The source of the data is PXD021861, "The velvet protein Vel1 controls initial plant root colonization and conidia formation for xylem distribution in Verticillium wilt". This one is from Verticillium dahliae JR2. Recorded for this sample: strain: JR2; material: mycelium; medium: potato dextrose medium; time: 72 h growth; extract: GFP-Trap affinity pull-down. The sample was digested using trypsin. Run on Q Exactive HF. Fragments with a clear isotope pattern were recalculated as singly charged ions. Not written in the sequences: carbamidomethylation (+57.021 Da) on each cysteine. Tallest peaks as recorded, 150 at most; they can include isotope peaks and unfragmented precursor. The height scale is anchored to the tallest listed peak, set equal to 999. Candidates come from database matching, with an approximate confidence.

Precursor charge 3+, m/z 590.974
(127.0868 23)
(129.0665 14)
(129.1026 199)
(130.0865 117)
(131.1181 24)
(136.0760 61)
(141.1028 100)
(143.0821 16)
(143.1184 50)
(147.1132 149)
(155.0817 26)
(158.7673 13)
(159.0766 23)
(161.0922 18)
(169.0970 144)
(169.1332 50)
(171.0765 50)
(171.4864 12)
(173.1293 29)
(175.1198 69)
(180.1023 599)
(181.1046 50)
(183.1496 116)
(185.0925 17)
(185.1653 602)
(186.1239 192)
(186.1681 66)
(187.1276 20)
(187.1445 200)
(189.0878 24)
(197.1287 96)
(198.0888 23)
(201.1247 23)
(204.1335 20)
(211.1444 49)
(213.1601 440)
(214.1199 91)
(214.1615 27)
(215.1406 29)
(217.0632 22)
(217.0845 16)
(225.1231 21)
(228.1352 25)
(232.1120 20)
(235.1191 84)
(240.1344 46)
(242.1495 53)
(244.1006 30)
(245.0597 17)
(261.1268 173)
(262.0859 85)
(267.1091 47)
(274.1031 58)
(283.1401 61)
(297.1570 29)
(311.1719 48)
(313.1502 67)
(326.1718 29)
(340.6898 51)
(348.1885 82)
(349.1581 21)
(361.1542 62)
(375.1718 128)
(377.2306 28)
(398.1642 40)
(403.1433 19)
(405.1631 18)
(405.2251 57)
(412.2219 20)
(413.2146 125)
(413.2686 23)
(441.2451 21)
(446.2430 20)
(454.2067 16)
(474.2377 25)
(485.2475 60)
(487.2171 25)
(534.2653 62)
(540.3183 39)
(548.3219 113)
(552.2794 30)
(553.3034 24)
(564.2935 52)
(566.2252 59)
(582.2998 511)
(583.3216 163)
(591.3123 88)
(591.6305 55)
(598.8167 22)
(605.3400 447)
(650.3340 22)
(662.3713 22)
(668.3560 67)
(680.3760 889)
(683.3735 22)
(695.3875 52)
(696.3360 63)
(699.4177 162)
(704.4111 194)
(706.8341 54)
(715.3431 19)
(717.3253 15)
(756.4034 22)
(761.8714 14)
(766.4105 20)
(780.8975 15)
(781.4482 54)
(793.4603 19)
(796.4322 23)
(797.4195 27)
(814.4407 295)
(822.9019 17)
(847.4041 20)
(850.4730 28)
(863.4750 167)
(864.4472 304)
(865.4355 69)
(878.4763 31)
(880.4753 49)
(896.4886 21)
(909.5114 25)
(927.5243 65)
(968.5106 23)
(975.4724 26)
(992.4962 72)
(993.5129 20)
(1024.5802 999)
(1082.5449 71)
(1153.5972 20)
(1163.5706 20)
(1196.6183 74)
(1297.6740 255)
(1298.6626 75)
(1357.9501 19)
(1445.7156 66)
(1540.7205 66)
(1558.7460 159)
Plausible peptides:
1) IM(+15.99)NVTGDPIDERGPIK, 99%
PTMs: oxidation on M2
Chemical formula: C75H127N21O26S
Monoisotopic mass: 1769.8982 Da
Intensity explained: 25%
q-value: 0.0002
Protein match: ATP synthase subunit beta (BJF96_g6246, A0A2J8CRE1)
Measured neutral mass: 1769.900 Da
Residues the ladder does not order: I1-M2, G6-D7, E11-I15
Ion assignments:
- 1024.5802: y9
- 814.4407: y7
- 1297.6740: y12
- 129.1026: y1-18
- 261.1268: b2
- 699.4177: y6
- 147.1132: y1
- 375.1718: b3
- 130.0865: y1-17
- 197.1287: b2-64
- 1196.6183: y11
- 927.5243: y8
- 361.1542: int M(+15.99)NV
- 274.1031: int TGD
- 311.1719: b3-64
- 326.1718: int DPI
- 797.4195: y7-17
- 909.5114: y8-18
- 474.2377: b4
- 796.4322: y7-18
- 598.8167: y11^2
- 446.2430: a4